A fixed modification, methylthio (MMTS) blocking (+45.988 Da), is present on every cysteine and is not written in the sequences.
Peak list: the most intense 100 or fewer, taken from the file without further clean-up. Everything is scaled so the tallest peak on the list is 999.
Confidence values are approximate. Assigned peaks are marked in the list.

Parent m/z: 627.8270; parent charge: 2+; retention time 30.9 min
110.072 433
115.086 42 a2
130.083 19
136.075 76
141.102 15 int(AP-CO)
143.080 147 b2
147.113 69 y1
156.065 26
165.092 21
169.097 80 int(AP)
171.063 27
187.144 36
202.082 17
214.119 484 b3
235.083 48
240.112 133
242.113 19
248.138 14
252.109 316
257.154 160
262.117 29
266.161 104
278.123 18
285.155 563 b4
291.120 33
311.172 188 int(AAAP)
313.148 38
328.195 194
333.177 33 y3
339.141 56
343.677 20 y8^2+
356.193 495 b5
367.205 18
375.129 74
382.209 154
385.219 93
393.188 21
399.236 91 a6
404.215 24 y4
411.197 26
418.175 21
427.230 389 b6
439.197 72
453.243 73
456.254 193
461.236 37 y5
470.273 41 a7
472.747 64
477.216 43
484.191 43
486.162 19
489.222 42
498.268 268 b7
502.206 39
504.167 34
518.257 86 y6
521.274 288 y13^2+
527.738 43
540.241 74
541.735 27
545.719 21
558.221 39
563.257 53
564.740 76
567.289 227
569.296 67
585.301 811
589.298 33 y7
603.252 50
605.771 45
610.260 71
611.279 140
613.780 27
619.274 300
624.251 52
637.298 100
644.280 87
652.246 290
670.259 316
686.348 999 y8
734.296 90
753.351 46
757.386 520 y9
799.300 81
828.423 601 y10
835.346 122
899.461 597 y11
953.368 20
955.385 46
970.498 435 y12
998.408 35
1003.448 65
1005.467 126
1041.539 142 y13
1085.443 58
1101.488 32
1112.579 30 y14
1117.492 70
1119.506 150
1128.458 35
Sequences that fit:
- AAAAAAAAPAGGAADK, probability 99%
Modifications: none
Chemical formula: C52H87N17O19
Calculated monoisotopic mass: 1253.6364 Da
Precursor mass error: +2.4 ppm
Share of listed intensity explained: 50%
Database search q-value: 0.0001
Precursor neutral mass: 1253.639 Da
Stretches of unproven order: A14-D15

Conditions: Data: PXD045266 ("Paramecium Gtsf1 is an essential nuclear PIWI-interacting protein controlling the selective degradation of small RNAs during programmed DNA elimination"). Taxonomy: Paramecium triaurelia. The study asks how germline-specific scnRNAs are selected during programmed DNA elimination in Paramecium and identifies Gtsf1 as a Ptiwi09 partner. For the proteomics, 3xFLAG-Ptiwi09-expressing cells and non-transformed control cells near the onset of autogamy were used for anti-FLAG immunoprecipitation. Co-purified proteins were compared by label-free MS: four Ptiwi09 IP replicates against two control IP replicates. Conditions of this sample: strain: 51; material: whole cells; time: about 1.5 h before onset of autogamy; extract: anti-FLAG immunoprecipitation. Peptides were generated by digestion with trypsin. Tandem mass spectra were obtained on LTQ Orbitrap Elite.